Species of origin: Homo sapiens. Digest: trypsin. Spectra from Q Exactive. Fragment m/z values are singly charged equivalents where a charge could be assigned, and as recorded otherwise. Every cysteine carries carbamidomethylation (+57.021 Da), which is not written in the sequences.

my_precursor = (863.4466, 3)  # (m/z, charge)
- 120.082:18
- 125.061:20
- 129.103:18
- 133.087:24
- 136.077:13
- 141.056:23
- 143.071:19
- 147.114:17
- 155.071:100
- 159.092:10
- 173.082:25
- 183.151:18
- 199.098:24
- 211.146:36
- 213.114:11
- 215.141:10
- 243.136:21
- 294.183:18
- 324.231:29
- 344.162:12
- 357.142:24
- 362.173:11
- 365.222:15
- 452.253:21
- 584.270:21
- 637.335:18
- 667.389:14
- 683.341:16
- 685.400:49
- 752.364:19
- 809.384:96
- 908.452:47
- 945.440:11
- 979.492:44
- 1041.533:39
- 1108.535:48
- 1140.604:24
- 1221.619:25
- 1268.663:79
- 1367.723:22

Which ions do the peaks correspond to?
imm. F (120.082), y1-H2O (129.103), imm. Y (136.077), y1 (147.114), a2 (183.151), b2 (211.146), int IE-CO (215.141), int IE (243.136), y2 (294.183), b3 (324.231), int NASA (344.162), int PGSD (357.142), int PYT (362.173), y3 (365.222), y4 (452.253), y6 (637.335), b6-H2O (667.389), b6 (685.400), y7 (752.364), y8 (809.384), y9 (908.452), y10 (979.492), b10 (1041.533), y11 (1108.535), b11 (1140.604), y12 (1221.619), b13 (1268.663), b14 (1367.723)

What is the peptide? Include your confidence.
PLLPYTPGSDVAGVIEAVGDNASAFK
Assignment confidence: very high

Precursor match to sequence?
From the calculated m/z, 863.4463, an error of +0.4 ppm follows.